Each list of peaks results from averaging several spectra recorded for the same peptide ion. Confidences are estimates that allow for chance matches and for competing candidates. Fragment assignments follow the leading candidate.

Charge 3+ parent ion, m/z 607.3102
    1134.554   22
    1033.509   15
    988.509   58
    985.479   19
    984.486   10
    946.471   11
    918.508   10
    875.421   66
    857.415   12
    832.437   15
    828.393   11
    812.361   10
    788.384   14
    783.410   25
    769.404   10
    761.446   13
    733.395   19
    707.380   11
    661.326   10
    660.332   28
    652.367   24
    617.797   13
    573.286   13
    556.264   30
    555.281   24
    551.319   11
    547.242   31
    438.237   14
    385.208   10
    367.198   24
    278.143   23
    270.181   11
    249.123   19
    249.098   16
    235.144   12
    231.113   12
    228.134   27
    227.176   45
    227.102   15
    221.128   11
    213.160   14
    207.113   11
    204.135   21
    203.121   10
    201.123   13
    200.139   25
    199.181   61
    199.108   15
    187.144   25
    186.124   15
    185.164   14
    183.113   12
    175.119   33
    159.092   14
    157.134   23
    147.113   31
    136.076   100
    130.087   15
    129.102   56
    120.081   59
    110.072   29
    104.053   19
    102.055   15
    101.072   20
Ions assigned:
- 147.113: y(1) +K
- 204.135: y(2) +G
- 367.198: y(3) +Y
- 438.237: y(4) +A
- 551.319: y(5) +L
- 652.367: y(6) +T
- 783.410: y(7) +M
- 946.471: y(8) +Y
- 1033.509: y(9) +S
- 1134.554: y(10) +T
- 573.286: b(5)
- 129.102: y(1)-H2O
- 130.087: y(1)-NH3
- 186.124: y(2)-H2O
- 249.098: b(2)-NH3
- 555.281: b(5)-H2O
- 556.264: b(5)-NH3
- 278.143: b(5)-H2O++
- 769.404: b(7)-H2O
- 385.208: b(7)-H2O++
- 101.072: a(1)
- 104.053: imm(M)
- 110.072: imm(H)
- 136.076: imm(Y)
Best hit: QHGIHITSYMTLAYGK [very high]
Modifications: none
Formula: C82H126N22O23S
Cleavages seen: 11 of 15
Protein match: Methylglyoxal reductase DkgB (dkgB, P30863)
Stretches of unproven order: Q1-H5

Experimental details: Species sampled: Escherichia coli. The technique used to fragment the peptides was HCD.